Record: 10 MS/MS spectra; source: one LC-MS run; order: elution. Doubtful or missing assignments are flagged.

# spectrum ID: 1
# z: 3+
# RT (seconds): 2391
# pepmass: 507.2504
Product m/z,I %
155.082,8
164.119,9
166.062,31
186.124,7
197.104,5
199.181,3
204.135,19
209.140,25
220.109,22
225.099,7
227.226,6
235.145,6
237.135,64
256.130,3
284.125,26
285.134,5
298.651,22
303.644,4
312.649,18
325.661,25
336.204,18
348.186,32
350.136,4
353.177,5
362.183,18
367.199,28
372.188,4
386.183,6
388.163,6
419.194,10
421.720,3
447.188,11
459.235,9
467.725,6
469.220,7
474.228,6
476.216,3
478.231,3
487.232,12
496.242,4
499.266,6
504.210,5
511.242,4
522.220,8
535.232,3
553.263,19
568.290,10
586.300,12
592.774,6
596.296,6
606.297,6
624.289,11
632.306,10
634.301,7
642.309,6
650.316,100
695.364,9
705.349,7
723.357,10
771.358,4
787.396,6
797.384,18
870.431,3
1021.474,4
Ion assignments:
155.082: internal PG
186.124: y2-H2O
197.104: internal SH-CO
204.135: y2
209.140: a2
225.099: internal SH
237.135: b2
284.125: internal PGE
285.134: internal HF
325.661: y6^2
336.204: b3
350.136: internal GEY
353.177: b6-H2O^2
362.183: b6^2
367.199: y3
388.163: internal YSH
447.188: internal PGEY
467.725: y8^2
469.220: internal SHFP
474.228: y12^3
478.231: y4-H2O
487.232: internal HVYS
496.242: y4
499.266: b4
504.210: internal PGEYG
511.242: y9^2
535.232: internal YSHF
553.263: y5
568.290: b5-H2O
586.300: b5
592.774: y10^2
632.306: y6-H2O
642.309: y11^2
650.316: y6
695.364: a6
705.349: b6-H2O
723.357: b6
797.384: y7
870.431: b7
1021.474: y9
Rank 1: VHVYSHFPGEYGK
P(correct): 99%
Runners-up: none
Protein match: Beta-2-microglobulin (b2m, Q04475)

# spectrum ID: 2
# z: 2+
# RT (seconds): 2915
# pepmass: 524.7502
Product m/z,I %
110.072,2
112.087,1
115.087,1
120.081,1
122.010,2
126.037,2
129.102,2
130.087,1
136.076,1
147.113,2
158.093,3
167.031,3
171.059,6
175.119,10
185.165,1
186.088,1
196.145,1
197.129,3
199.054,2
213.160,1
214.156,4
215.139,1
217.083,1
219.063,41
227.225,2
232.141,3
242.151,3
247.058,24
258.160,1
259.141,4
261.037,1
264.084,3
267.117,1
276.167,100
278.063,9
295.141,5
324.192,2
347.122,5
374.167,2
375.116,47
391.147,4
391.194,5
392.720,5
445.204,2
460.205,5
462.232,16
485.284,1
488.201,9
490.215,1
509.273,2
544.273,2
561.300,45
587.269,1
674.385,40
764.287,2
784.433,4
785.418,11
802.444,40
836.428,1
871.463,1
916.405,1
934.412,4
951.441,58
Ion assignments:
112.087: Imm-R-NH3
158.093: y1-NH3
175.119: y1
185.165: internal IV-CO
213.160: internal IV
214.156: internal QI-CO
217.083: internal DT
219.063: a2
242.151: internal QI
247.058: b2
258.160: y2-H2O
259.141: y2-NH3
276.167: y2
278.063: internal C[+45.9877]Q
347.122: a3
374.167: y3-NH3
375.116: b3
391.147: internal C[+45.9877]QI
391.194: y3
392.720: y7-H2O^2
445.204: y4-NH3
460.205: a4
462.232: y4
488.201: b4
490.215: internal C[+45.9877]QIV
544.273: y5-NH3
561.300: y5
587.269: b5
674.385: y6
784.433: y7-H2O
785.418: y7-NH3
802.444: y7
934.412: y8-NH3
951.441: y8
Rank 1: PC[+45.9877]QIVADTR
P(correct): 90%
Runners-up: none
Protein match: Elongation factor 2b (eef2b, Q6P3J5)

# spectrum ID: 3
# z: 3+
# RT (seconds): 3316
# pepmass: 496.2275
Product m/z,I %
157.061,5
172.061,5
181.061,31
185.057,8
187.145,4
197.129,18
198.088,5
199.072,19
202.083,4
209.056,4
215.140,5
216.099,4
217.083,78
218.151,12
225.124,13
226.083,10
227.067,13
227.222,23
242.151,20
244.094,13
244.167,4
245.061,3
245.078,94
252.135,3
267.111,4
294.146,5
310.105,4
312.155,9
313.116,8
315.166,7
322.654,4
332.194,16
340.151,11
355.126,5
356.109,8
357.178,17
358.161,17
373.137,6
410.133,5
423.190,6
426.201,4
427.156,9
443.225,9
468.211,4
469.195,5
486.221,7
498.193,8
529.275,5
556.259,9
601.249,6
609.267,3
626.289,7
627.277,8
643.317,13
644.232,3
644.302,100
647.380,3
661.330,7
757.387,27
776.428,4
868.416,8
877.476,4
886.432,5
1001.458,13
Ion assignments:
157.061: internal N[-17.0265]S-CO
185.057: internal N[-17.0265]S
198.088: internal SQ-H2O
216.099: internal SQ
217.083: a2
218.151: y2
227.067: b2-H2O
242.151: internal LQ
244.094: internal QD
245.078: b2
313.116: internal N[-17.0265]SQ
315.166: y3-NH3
322.654: y6^2
332.194: y3
340.151: b3-H2O
355.126: internal QDE-H2O
357.178: internal LQD
358.161: b3
373.137: internal QDE
426.201: internal IN[-17.0265]SQ
427.156: internal N[-17.0265]SQN
443.225: y4-NH3
468.211: b4-H2O
469.195: b4-NH3
486.221: b4
529.275: y5-H2O
556.259: y10-H2O^2
601.249: b5
626.289: y6-H2O
627.277: y6-NH3
644.302: y6
757.387: y7
868.416: y8-H2O
886.432: y8
1001.458: y9
Rank 1: DELQDEIN[-17.0265]SQNAK
P(correct): 35%
Runners-up: DELQDEINSQ[-17.0265]NAK 35%

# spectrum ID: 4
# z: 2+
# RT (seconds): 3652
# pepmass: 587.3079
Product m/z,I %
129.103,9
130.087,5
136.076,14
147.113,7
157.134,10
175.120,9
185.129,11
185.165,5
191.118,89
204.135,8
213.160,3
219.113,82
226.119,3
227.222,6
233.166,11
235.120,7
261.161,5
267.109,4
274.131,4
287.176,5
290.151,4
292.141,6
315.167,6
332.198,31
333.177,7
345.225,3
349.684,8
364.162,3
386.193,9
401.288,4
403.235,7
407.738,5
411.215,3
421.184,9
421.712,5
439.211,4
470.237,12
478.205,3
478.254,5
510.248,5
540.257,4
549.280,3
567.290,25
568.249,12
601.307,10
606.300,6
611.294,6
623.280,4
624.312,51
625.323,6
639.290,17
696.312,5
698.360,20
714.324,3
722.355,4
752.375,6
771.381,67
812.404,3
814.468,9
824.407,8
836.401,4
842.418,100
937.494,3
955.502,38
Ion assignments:
129.103: y1-H2O
130.087: y1-NH3
147.113: y1
157.134: internal IA-CO
185.129: internal IA
191.118: a2
204.135: y2
219.113: b2
233.166: internal FI-CO
235.120: internal PH
261.161: internal FI
267.109: internal HE
292.141: internal GPH
315.167: y3-H2O
332.198: b3
333.177: y3
364.162: internal PHE
386.193: y7^2
403.235: b4
421.184: internal GPHE
421.712: y8^2
439.211: internal FGPH
470.237: y4
478.254: y9^2
549.280: y5-H2O
567.290: y5
606.300: y6-H2O
624.312: y6
771.381: y7
824.407: y8-H2O
842.418: y8
937.494: y9-H2O
955.502: y9
Rank 1: AFIAFGPHEGK
P(correct): 99%
Runners-up: none
Protein match: Large ribosomal subunit protein eL14 (rpl14, Q6DRN7)

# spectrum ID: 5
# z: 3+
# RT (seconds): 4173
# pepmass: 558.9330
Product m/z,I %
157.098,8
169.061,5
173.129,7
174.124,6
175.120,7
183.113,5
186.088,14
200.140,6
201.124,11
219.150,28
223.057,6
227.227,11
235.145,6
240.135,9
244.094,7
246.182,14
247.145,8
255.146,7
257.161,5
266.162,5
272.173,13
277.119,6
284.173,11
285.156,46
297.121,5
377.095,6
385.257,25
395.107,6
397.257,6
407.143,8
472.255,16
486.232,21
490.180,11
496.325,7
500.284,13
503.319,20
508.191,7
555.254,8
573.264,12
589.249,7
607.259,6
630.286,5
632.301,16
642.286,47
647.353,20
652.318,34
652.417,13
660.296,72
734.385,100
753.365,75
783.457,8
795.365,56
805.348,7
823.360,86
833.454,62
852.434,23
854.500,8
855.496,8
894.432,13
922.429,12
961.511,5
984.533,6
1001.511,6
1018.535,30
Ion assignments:
246.182: y2
395.107: internal TC[+45.9877]GS
407.143: internal VTC[+45.9877]G
486.232: b4
503.319: y5
555.254: b5-H2O
573.264: b5
632.301: a6
642.286: b6-H2O
652.318: y6
660.296: b6
753.365: y7
795.365: a7
805.348: b7-H2O
823.360: b7
852.434: y8
894.432: a8
922.429: b8
Rank 1: RDVDSSYVTC[+45.9877]GSLVK
P(correct): 90%
Runners-up: none
Protein match: Stromal cell-derived factor 2-like 1 (sdf2l1, A2BIR7)

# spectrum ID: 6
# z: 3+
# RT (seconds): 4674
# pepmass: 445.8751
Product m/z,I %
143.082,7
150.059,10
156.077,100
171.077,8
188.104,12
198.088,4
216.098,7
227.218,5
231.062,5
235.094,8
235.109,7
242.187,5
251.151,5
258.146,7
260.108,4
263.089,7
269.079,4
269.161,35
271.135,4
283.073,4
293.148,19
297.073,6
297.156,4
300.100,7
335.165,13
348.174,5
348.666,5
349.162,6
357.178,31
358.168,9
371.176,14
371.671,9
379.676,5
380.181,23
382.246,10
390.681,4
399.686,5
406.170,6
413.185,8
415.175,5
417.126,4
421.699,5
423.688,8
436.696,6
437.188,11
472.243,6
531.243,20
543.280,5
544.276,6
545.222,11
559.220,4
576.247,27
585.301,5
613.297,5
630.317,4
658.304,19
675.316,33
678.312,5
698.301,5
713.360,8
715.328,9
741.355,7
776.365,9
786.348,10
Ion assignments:
156.077: y1
242.187: b2
251.151: y2-H2O
269.161: y2
382.246: y3
417.126: internal DDAD
423.688: y7-H2O^2
472.243: b4
531.243: y4
543.280: b5
658.304: b6
678.312: y5
Rank 1: LKDDADFC[+45.9877]IIH
P(correct): 90%
Runners-up: none
Protein match: Myosin-9a isoform X1 (myh9a, A0A8M2BD16)

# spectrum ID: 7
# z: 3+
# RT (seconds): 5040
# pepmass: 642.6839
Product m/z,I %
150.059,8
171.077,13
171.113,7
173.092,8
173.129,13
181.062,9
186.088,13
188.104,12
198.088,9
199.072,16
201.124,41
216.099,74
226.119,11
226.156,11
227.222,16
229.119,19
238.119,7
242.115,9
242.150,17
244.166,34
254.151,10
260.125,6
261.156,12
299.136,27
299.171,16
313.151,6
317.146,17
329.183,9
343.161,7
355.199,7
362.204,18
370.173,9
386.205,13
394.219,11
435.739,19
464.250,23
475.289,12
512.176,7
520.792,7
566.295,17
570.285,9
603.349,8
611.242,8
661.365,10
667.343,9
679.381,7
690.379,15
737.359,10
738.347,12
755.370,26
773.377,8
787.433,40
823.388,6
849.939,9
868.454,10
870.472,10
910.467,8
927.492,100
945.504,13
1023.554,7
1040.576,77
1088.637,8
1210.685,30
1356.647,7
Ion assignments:
171.113: internal GI
173.092: y3-NH3^2
173.129: internal SL-CO
186.088: internal QG
188.104: a2
198.088: b2-H2O
199.072: b2-NH3
201.124: internal SL
216.099: b2
238.119: internal GT[-18.0106]P
242.115: internal TAS-H2O
242.150: internal LQ
254.151: internal LGT[-18.0106]
260.125: internal TAS
261.156: y2
299.136: b3-H2O
299.171: internal LQG
313.151: internal PSQ
317.146: b3
329.183: internal SLQ
362.204: y3
370.173: b4-H2O
386.205: internal SLQG
394.219: y7^2
435.739: y8^2
464.250: y9^2
475.289: y4
520.792: y10^2
570.285: b6-H2O
603.349: y5
661.365: y13-NH3^2
690.379: y6
755.370: b8-H2O
773.377: b8
787.433: y7
868.454: b9-H2O
870.472: y8
910.467: y9-NH3
927.492: y9
1023.554: y10-NH3
1040.576: y10
1210.685: y12
Rank 1: TNTASLQGILGT[-18.0106]PSQLTNK
P(correct): 90%
Runners-up: none

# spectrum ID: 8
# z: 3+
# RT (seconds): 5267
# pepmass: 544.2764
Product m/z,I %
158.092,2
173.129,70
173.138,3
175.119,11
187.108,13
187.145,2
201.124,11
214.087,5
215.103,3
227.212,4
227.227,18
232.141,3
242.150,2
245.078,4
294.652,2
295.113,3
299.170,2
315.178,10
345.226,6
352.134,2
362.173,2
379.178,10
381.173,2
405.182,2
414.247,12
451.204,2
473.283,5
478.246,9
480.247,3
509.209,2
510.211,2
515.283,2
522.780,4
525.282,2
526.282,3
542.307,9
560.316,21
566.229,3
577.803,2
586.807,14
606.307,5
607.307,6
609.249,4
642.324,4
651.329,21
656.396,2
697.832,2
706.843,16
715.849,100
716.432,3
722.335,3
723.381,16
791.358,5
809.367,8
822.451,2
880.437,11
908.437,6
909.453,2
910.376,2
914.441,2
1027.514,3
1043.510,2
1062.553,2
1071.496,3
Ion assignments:
158.092: y1-NH3
173.129: a2
175.119: y1
187.108: internal SV
201.124: b2
232.141: y2
242.150: internal QL
299.170: internal QIG
345.226: y3
473.283: y4
542.307: y5-H2O
560.316: y5
609.249: b5
642.324: y11-H2O^2
651.329: y11^2
706.843: y12-H2O^2
715.849: y12^2
722.335: b6
723.381: y6
791.358: b7-H2O
809.367: b7
822.451: y7
880.437: a8
908.437: b8
1043.510: a9
1071.496: b9
Rank 1: SIEEQLSVYSQIGR, carrying a sodium ion in place of a proton (+21.982 Da) at an undetermined site
P(correct): 90%
Runners-up: none
Protein match: Transferrin receptor protein 1 (tfr1b, A0AB32TIL0)

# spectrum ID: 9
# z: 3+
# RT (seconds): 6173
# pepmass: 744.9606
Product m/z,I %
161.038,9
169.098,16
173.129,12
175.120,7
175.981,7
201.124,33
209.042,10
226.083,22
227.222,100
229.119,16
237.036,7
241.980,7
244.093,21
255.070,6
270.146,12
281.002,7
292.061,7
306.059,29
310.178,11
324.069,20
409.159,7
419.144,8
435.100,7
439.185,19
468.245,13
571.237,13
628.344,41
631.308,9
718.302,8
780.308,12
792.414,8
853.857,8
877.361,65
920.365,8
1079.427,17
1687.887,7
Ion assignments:
209.042: a2
237.036: b2
270.146: internal PAT
306.059: b3-H2O
310.178: y2
324.069: b3
419.144: b4-H2O
439.185: y7^2
468.245: y4
571.237: internal PATN[+0.9840]GE
631.308: y5
780.308: y6
877.361: y7
1079.427: y9
Rank 1: SC[+45.9877]SIPATN[+0.9840]GEFSDPC[+45.9877]YGTYK
P(correct): 90%
Runners-up: none
Protein match: Uncharacterized protein LOC100126138 precursor (si:ch211-12h2.8, A0A8N7UZ82)

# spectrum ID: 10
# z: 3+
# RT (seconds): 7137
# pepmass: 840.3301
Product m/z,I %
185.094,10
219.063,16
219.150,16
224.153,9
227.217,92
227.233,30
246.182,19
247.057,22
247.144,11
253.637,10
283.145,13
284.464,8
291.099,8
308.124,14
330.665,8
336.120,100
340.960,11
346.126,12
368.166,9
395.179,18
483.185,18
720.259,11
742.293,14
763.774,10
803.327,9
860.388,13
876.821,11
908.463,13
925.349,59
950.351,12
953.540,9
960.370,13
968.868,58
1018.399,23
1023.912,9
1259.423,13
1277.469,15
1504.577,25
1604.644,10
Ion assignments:
185.094: internal SP
219.063: internal PC[+45.9877]-CO
219.150: internal FV-CO
246.182: y2
247.057: internal PC[+45.9877]
247.144: internal FV
308.124: a3
336.120: b3
346.126: internal PC[+45.9877]V
395.179: y3
483.185: b4
742.293: y6
876.821: y14^2
925.349: y15^2
968.868: y16^2
1018.399: y17^2
1259.423: y10-NH3
1504.577: y12
Rank 1: DGYFVSPC[+45.9877]VLDNC[+45.9877]RDDMTC[+45.9877]VK isolated at M+1
P(correct): 90%
Runners-up: none

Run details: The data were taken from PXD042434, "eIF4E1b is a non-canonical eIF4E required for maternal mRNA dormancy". The analysed material came from Danio rerio. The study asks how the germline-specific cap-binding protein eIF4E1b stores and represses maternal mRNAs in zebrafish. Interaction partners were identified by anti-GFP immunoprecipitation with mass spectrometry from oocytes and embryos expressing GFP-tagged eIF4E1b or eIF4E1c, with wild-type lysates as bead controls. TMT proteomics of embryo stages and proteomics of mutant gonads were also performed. Digestion of the proteins employed trypsin. Method used for fragmentation: HCD.